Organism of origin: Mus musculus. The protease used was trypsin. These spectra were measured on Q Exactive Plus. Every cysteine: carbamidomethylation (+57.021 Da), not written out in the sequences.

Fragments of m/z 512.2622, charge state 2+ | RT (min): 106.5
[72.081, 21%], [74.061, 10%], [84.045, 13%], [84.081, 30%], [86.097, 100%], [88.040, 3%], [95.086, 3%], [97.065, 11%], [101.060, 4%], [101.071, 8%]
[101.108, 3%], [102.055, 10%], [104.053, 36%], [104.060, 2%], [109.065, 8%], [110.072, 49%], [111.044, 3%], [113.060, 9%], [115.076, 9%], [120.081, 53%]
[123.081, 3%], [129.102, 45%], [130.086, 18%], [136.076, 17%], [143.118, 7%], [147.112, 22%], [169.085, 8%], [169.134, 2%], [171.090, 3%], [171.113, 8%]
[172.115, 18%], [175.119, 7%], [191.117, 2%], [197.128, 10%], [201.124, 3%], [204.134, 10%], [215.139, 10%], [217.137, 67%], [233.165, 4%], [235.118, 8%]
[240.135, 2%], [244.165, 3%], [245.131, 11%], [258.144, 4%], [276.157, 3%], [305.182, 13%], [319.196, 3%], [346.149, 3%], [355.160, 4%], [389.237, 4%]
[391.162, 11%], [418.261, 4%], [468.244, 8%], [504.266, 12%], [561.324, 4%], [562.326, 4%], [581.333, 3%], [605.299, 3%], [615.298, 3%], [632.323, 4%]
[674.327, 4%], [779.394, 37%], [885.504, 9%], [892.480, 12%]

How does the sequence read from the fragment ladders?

The neutral mass calculated from the precursor m/z 512.2622 and charge 2+ is 1022.510 Da.

Take water plus a proton (19.018) as the start and read the y series from the C-terminus:
y1 147.112: +128.094 = K
y2 276.157: +129.045 = E
y3 389.237: +113.080 = L/I
y4 504.266: +115.029 = D
y5 632.323: +128.057 = Q
y6 779.394: +147.071 = F
y7 892.480: +113.086 = L/I
Beyond the last y ion, up to the whole peptide (MH+): 131.04 = M

Matched peptide: MLFQDLEK. Calculated mass: 1022.511 Da. The steps do not tell L from I, so the letters chosen there are not shown by the ladders.

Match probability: 99%
Fragment matches:
m/z 84.045: Imm-E-H2O
m/z 84.081: Imm-K-NH3
m/z 86.097: Imm-L/I
m/z 88.040: Imm-D
m/z 101.071: Imm-Q
m/z 101.108: Imm-K
m/z 102.055: Imm-E
m/z 104.053: Imm-M
m/z 120.081: Imm-F
m/z 129.102: y(1)-H2O
m/z 130.086: y(1)-NH3
m/z 147.112: y(1)
m/z 217.137: a(2)
m/z 245.131: b(2)
m/z 258.144: y(2)-H2O
m/z 276.157: y(2)
m/z 389.237: y(3)
m/z 391.162: int. FQD
m/z 504.266: y(4)
m/z 615.298: y(5)-NH3
m/z 632.323: y(5)
m/z 779.394: y(6)
m/z 892.480: y(7)